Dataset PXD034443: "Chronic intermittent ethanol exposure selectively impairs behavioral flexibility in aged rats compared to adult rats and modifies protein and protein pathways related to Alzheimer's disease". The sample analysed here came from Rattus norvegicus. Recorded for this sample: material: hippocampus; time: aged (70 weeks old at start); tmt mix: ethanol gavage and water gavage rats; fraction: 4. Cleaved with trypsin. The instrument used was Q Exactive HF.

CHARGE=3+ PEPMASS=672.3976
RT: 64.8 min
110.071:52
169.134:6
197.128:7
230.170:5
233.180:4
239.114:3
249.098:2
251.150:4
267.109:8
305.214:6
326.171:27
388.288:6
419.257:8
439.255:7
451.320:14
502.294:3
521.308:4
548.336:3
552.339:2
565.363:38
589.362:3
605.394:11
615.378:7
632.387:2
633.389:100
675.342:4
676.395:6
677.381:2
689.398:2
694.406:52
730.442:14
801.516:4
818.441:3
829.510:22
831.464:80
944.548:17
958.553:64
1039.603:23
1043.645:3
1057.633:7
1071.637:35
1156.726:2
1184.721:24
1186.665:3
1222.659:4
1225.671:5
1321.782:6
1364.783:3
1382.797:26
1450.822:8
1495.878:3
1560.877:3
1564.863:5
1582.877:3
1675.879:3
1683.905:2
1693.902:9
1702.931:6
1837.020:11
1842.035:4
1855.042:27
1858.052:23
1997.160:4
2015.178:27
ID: [+304.2071]-NTLPVELLHENK[+304.2071]
ID confidence: very strong, 99%
Close rivals: none
Formula: C78[13C]14H153N19[15N]4O26 | Calculated mass: 2014.1708 Da | Backbone bonds with an ion: 11 of 11 | Organism: Rattus norvegicus | Precursor neutral mass: 2014.171 Da | Residues the ladder does not order: none
Peak assignments: y(1) = 451.32; y(2) = 565.36; y(3) = 694.41; y(4) = 831.46; y(5) = 944.55; y(6) = 1057.63; y(7) = 1186.67; y(9) = 1382.80; y(10) = 1495.88; b(1) = 419.26; b(3) = 633.39; b(4) = 730.44; b(5) = 829.51; b(6) = 958.55; b(7) = 1071.64; b(8) = 1184.72; b(9) = 1321.78; b(10) = 1450.82; b(11) = 1564.86; y(2)-NH3 = 548.34; y(3)-H2O = 676.40; y(3)-NH3 = 677.38; y(9)-H2O = 1364.78; b(2)-H2O = 502.29; b(3)-H2O = 615.38; a(3) = 605.39; a(5) = 801.52; a(7) = 1043.65; a(8) = 1156.73; p = 2015.18; PV-CO internal = 169.13; PV internal = 197.13; HE-CO internal = 239.11; HE-H2O internal = 249.10; LH internal = 251.15; HE internal = 267.11; PVE internal = 326.17; LPVE internal = 439.26; PVELL internal = 552.34; PVELLH internal = 689.40; immonium H = 110.07; tag ion = 305.21